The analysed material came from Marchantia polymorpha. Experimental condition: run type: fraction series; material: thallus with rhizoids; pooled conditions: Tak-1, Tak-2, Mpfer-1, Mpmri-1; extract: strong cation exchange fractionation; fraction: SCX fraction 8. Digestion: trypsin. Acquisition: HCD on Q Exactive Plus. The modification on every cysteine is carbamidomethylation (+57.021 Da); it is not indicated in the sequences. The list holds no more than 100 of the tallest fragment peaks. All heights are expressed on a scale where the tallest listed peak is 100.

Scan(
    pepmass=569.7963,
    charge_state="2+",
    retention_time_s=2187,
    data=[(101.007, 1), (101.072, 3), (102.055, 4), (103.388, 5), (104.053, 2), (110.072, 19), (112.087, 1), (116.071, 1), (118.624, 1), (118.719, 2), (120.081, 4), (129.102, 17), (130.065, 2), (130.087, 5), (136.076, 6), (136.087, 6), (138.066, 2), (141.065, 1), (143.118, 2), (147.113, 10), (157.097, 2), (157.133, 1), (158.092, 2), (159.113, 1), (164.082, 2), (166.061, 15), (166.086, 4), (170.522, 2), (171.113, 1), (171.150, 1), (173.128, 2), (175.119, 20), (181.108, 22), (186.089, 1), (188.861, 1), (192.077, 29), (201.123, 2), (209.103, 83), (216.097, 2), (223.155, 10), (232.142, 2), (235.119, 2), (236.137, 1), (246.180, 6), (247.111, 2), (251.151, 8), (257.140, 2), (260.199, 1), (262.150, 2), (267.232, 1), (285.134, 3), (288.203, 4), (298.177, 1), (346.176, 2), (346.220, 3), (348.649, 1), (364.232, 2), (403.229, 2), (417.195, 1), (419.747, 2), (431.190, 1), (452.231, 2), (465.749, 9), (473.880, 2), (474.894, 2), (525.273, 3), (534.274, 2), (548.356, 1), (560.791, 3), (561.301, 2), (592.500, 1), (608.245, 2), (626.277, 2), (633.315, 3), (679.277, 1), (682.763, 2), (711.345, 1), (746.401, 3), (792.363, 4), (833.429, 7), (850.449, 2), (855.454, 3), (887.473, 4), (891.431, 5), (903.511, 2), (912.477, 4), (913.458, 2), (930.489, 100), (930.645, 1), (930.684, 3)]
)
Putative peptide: AHPSLTEIDR
How sure: confident
Lower-ranked matches: none
Modifications: none; Precursor mass error: +0.2 ppm; Matched intensity: 56%; Backbone bonds with an ion: 7 of 9; Residues whose order the peaks leave open: T6-E7, I8-D9
Assigned peaks: {"102.055": "imm E", "110.072": "imm H", "112.087": "imm R-NH3", "158.092": "y1-NH3", "173.128": "internal SL-CO", "175.119": "y1", "181.108": "a2", "201.123": "internal SL", "209.103": "b2", "235.119": "internal HP", "298.177": "internal PSL", "403.229": "y3", "465.749": "y8 2+", "525.273": "y9-H2O 2+", "534.274": "y9 2+", "560.791": "precursor-H2O 2+", "633.315": "y5", "746.401": "y6", "833.429": "y7", "912.477": "y8-H2O", "913.458": "y8-NH3", "930.489": "y8"}